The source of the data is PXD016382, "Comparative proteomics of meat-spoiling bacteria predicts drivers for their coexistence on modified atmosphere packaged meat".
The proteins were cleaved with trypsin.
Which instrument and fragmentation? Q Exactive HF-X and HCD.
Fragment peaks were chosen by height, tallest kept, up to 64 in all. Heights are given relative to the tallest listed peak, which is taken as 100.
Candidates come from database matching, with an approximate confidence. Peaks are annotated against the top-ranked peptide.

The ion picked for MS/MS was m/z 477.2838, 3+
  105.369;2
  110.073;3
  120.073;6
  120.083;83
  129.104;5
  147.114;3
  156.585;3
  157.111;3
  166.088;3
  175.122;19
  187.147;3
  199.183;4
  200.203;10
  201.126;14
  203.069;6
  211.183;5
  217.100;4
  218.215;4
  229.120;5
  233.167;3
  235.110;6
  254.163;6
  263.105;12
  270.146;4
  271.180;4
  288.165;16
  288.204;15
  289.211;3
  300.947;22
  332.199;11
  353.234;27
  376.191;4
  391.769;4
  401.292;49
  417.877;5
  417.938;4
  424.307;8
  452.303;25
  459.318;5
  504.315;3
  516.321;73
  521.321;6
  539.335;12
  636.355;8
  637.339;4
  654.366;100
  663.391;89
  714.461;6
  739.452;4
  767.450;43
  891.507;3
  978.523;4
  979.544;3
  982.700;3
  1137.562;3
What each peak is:
175.122	y1 +R
288.204	y2 +L
401.292	y3 +L
516.321	y4 +D
663.391	y5 +F
332.199	y5++
891.507	y7 +N(+0.98)L
254.163	b2 +RP
353.234	b3 +V
452.303	b4 +V
539.335	b5 +S
654.366	b6 +N(+0.98)
767.450	b7 +L
157.111	y1-H2O
271.180	y2-NH3
521.321	b5-H2O
636.355	b6-H2O
637.339	b6-NH3
424.307	a4
739.452	a7
201.126	int N(+0.98)L-CO
203.069	int SN(+0.98)
229.120	int N(+0.98)L
235.110	int FD-CO
263.105	int FD
376.191	int N(+0.98)LF
120.083	immonium F
Assignment: RPVVSN(+0.98)LFDLLR, probability 99%
Formula: C65H108N18O18
Precursor mass error: +14.4 ppm
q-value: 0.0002
Residues the ladder does not order: R1-P2